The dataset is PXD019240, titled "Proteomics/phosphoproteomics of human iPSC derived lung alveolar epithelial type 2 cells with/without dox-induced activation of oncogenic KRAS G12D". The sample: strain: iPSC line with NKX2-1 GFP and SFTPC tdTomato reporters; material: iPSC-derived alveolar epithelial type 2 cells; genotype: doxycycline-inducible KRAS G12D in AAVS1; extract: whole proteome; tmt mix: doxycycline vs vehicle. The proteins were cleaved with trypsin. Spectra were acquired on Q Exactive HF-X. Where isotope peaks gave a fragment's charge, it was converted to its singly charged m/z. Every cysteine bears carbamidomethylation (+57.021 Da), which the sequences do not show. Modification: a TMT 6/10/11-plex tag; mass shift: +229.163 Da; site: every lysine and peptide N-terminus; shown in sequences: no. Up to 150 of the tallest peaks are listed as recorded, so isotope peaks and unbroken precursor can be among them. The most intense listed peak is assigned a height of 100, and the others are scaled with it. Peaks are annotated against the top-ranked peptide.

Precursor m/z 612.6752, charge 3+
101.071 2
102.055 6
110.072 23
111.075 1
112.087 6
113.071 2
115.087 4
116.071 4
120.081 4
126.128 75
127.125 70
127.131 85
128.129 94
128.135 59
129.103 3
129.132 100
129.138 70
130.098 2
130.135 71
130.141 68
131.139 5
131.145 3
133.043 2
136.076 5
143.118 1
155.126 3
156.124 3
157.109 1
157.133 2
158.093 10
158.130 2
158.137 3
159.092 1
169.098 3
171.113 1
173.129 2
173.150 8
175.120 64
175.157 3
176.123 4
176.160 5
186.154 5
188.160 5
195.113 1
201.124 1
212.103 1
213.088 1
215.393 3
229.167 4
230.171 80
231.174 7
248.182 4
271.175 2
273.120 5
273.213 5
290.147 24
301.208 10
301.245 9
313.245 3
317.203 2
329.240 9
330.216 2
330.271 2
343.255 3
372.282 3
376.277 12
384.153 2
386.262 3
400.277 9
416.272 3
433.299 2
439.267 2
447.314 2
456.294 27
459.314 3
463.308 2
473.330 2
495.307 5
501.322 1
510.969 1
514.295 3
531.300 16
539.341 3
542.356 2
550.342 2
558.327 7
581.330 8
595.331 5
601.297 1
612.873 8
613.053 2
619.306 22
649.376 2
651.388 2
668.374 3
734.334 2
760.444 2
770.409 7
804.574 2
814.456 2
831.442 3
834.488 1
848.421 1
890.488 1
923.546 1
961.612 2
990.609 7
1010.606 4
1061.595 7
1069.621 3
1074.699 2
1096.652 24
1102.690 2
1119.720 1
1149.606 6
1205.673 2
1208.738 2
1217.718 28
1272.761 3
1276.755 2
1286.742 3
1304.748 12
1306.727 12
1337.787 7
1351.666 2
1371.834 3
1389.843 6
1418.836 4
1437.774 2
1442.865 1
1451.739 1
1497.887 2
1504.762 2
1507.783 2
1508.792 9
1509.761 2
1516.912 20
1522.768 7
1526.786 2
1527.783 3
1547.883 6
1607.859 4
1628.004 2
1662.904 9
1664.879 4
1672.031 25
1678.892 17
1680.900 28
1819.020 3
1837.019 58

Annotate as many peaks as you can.
175.120: y1+ | 290.147: y2+ | 619.306: y5+ | 734.334: y6+ | 1507.783: y11+ | 329.240: b1+ | 416.272: b2+ | 531.300: b3+ | 495.307: b5++ | 1102.690: b6+ | 1217.718: b7+ | 1304.748: b8+ | 157.109: y1-H2O+ | 158.093: y1-NH3+ | 273.120: y2-NH3+ | 601.297: y5-H2O+ | 1286.742: b8-H2O+ | 301.245: a1+ | 1074.699: a6+ | 1276.755: a8+ | 102.055: Imm-E | 112.087: Imm-R-NH3 | 230.171: whole tag | 126.128: tag reporter | 127.125: tag reporter | 127.131: tag reporter | 128.129: tag reporter | 128.135: tag reporter | 129.132: tag reporter | 129.138: tag reporter | 130.135: tag reporter | 130.141: tag reporter | 131.139: tag reporter | 131.145: tag reporter | 176.123: y1+ iso1 | 231.174: whole tag iso1

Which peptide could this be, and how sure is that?
VSDTKIDSIEDR
Certainty: high